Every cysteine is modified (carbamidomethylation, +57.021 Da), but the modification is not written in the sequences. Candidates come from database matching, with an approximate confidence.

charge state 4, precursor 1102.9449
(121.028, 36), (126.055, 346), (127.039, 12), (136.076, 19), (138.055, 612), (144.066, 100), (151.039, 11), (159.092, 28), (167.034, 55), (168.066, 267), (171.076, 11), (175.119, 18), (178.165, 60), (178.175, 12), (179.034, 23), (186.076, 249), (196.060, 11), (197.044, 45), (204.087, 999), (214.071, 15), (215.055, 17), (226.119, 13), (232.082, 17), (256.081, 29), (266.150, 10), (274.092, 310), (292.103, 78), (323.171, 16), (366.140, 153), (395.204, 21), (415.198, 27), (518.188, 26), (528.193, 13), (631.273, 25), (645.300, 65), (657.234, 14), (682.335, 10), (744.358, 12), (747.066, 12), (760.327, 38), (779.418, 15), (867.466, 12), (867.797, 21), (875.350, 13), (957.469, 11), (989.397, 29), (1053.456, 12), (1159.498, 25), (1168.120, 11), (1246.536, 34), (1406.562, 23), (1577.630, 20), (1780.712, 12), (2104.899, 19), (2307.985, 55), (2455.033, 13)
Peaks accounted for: 175.119 -> y1, 395.204 -> y3, 645.300 -> y5, 760.327 -> y6, 875.350 -> y7, 989.397 -> y8, 1159.498 -> y10, 1246.536 -> y11, 1406.562 -> y12, 1577.630 -> y14, 415.198 -> b3, 138.055 -> oxonium HexNAc fragment, 144.066 -> oxonium HexNAc fragment, 168.066 -> oxonium HexNAc-2H2O, 186.076 -> oxonium HexNAc-H2O, 204.087 -> oxonium HexNAc, 274.092 -> oxonium NeuAc-H2O, 292.103 -> oxonium NeuAc, 366.140 -> oxonium HexHexNAc, 528.193 -> oxonium Hex2HexNAc, 657.234 -> oxonium HexHexNAcNeuAc, 2104.899 -> Y0, 2307.985 -> Y1, 136.076 -> Imm-Y, 159.092 -> Imm-W
Putative IDs:
  LDWLGNCSGLNDDSYGYR with an N-glycan of about 2304 Da, composition not settled, 0.90
Measured neutral mass: 4407.750 Da

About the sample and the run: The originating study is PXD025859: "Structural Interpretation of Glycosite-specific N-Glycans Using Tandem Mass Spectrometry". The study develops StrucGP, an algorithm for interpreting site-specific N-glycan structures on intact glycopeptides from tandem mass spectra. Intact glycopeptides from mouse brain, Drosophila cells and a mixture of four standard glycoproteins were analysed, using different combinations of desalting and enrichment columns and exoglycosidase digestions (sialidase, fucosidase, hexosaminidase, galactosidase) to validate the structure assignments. Sample conditions: organism: Mus musculus; material: brain; treatment: untreated; extract: C18 desalting, MAX then HILIC glycopeptide enrichment. Enzyme used for proteolysis: trypsin. Fragmentation was carried out by HCD, with Orbitrap Fusion Lumos as the instrument.